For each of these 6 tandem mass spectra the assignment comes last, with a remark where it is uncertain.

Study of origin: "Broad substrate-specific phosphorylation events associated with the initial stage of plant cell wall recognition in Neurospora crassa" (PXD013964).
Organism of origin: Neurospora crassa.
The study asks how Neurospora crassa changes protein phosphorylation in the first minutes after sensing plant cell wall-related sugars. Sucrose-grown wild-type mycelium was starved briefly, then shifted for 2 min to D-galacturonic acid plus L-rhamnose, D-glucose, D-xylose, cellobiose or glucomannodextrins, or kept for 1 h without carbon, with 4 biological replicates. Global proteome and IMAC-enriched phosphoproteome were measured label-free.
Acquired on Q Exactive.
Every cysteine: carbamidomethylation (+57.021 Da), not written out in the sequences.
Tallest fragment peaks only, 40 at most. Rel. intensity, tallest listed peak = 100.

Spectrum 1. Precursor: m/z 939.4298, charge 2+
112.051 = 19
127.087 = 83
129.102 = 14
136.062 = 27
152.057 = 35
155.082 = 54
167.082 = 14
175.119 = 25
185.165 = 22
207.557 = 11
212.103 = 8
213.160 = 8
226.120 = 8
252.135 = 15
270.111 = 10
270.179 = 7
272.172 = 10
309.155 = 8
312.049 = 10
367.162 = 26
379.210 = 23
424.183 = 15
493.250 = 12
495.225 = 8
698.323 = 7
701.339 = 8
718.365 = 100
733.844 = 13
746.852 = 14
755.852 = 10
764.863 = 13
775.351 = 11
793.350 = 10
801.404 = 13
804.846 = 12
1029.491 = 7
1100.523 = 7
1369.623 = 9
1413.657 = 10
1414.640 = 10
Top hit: no confident match

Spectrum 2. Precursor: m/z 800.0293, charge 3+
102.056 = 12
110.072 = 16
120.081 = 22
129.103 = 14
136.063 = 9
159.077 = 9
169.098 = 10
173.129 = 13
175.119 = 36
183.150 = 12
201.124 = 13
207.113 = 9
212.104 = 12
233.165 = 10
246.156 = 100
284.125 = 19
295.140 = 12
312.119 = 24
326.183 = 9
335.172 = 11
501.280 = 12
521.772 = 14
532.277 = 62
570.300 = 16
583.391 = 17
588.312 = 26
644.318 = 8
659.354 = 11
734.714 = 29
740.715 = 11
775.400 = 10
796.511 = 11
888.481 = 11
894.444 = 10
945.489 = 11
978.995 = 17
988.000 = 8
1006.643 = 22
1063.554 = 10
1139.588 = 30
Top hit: none found

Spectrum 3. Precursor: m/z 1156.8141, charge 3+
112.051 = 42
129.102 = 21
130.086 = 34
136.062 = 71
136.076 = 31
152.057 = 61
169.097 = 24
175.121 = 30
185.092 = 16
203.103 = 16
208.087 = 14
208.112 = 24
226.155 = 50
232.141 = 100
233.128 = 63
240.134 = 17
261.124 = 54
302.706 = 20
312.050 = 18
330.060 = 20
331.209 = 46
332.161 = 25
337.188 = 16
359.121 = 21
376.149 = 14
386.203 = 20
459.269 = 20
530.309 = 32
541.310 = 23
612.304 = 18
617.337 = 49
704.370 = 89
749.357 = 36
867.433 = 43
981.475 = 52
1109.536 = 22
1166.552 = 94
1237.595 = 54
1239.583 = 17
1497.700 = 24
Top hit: no confident match

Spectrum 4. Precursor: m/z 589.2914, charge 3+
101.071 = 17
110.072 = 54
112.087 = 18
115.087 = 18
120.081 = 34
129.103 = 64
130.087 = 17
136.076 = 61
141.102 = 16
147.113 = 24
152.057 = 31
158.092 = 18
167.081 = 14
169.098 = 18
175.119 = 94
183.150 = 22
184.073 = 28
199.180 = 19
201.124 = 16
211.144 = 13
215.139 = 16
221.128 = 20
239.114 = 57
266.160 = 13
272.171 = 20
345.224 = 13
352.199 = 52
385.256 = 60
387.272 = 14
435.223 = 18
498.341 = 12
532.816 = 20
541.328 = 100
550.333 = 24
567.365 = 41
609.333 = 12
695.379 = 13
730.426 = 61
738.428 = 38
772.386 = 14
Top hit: THLLGSNSQYS[Phospho]LPLR
ID confidence: 99%
Modifications: phosphorylation on S11
Residues whose order the peaks leave open: T1-H2, L4-S6, N7-S11, P13-L14
Ions assigned:
ion	m/z
immonium Q	101.071
immonium H	110.072
immonium R-NH3	112.087
immonium Y	136.076
y1-NH3	158.092
y1	175.119
int LP-CO	183.150
int LP	211.144
b2	239.114
b3	352.199
y3	385.256
y4	498.341
y5-H3PO4	567.365
b6	609.333
y6-H3PO4	730.426

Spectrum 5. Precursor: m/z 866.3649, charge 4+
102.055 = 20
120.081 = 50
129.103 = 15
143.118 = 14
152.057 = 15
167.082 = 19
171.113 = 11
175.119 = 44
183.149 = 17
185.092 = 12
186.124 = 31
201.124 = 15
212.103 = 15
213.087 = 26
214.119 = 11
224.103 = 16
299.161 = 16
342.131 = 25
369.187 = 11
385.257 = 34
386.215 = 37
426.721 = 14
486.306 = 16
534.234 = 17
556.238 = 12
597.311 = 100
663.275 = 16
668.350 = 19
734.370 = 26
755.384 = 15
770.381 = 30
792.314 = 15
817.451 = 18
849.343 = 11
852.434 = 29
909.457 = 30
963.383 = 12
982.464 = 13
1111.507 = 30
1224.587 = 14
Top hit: not identified

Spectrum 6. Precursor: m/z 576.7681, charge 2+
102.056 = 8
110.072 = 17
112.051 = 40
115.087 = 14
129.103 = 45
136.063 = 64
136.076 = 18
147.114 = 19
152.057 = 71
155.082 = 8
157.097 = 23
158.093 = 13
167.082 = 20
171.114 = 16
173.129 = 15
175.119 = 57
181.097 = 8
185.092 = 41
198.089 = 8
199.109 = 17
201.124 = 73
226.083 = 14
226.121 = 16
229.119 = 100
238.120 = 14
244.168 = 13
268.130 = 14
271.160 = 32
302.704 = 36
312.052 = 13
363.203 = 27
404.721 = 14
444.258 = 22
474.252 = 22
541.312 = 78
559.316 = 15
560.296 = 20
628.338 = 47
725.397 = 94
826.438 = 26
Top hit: VETPSPS[Phospho]ISR
ID confidence: 45%
Could also be: VETPS[Phospho]PSISR (confidence 35%); VETPSPSIS[Phospho]R (confidence 15%)
Ions assigned for the first candidate:
ion	m/z
immonium E	102.056
int PS-CO	157.097
y1-NH3	158.093
int PS-H2O	167.082
int TP-CO	171.114
y1	175.119
int TP-H2O	181.097
int PS	185.092
int TP	199.109
a2	201.124
b2	229.119
y5-H3PO4^2+	271.160
y7-H3PO4^2+	363.203
y4-H3PO4	444.258
y5-H3PO4	541.312
y6-H3PO4	628.338
y7-H3PO4	725.397
y8-H3PO4	826.438